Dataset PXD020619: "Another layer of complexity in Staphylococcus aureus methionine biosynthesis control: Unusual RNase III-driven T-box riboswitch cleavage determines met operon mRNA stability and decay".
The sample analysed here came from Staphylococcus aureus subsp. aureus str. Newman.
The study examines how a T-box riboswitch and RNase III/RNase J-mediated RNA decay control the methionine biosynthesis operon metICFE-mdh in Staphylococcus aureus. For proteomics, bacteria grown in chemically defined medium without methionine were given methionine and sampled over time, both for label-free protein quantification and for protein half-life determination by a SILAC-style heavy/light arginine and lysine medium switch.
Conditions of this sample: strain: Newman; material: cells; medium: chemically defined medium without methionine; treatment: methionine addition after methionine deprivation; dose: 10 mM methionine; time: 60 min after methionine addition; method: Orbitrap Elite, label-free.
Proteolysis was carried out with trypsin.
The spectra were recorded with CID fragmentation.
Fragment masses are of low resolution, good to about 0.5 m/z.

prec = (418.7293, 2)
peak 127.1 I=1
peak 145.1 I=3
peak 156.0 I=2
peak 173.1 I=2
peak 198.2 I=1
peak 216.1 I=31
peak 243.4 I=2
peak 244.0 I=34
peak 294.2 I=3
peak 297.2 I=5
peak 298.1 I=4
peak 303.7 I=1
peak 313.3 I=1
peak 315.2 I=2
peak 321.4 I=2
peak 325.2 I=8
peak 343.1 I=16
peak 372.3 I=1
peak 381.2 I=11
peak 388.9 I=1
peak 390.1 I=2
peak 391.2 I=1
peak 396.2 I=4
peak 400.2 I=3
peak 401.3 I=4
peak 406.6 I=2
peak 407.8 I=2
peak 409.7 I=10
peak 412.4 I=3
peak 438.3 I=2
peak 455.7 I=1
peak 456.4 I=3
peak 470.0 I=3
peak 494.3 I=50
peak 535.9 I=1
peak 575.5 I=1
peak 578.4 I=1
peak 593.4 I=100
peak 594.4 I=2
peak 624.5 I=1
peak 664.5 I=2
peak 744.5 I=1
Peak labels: 294.2 = y2 +FK | 381.2 = y3 +S | 494.3 = y4 +L | 593.4 = y5 +V | 297.2 = y5++ | 173.1 = b1 +(+57.02)-D | 244.0 = b2 +A | 343.1 = b3 +V | 456.4 = b4 +L | 325.2 = b3-H2O | 145.1 = a1 | 216.1 = a2 | 315.2 = a3 | 409.7 = precursor-H2O++ | 594.4 = y5 iso1
Sequence: (+57.02)-DAVLSFK
Confidence in the match: moderate, 65%
Close rivals: D(+57.02)AVLSFK (very weak, 25%)
Too few site-determining ions to place the modification firmly.